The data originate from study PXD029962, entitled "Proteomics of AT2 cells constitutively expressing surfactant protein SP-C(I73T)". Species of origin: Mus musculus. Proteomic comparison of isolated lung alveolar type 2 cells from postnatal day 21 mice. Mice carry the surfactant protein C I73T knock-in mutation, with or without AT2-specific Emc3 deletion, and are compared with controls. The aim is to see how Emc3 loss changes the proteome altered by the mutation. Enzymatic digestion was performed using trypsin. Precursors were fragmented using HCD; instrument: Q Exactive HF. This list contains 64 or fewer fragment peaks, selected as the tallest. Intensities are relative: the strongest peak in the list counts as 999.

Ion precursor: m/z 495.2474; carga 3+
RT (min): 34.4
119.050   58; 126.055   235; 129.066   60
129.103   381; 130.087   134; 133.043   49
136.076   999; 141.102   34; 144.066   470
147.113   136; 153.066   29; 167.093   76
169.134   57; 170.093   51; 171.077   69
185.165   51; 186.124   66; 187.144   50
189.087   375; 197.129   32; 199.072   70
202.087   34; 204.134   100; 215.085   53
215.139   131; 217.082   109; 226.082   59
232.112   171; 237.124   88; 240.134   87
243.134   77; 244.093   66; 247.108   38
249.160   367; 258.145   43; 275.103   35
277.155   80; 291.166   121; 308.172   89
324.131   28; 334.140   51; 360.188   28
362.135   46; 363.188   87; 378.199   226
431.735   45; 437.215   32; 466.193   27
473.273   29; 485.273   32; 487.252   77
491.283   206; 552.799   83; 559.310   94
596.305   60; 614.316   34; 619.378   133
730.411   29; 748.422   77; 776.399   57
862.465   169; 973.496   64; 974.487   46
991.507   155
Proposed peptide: DTYLENEKLSSGK
Estimated probability: 99%
PTMs: none; Calculated monoisotopic mass: 1482.7202 Da; Share of listed intensity explained: 68%; Bond coverage: 11 of 12; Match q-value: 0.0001; Species: Mus musculus; Observed mass: 1482.720 Da; Order taken from the database: D1-T2
Ions assigned: 136.076 is imm. Y, 129.103 is y1-18, 189.087 is a2, 249.160 is internal-YL-28, 378.199 is y4, 491.283 is y5, 862.465 is y8, 991.507 is y9, 147.113 is y1, 130.087 is y1-17, 619.378 is y6, 215.139 is internal-LE-28, 291.166 is y3, 217.082 is b2, 204.134 is y2, 240.134 is internal-EK-18, 552.799 is y10^2+, 277.155 is internal-YL, 243.134 is internal-LE, 487.252 is y9-18^2+, 748.422 is y7, 199.072 is b2-18, 186.124 is y2-18, 244.093 is internal-EN, 973.496 is y9-18, 226.082 is internal-EN-18, 362.135 is b3-18, 974.487 is y9-17, 431.735 is y8^2+, 258.145 is internal-EK, 485.273 is internal-NEKL, 473.273 is y5-18, 730.411 is y7-18, 360.188 is y4-18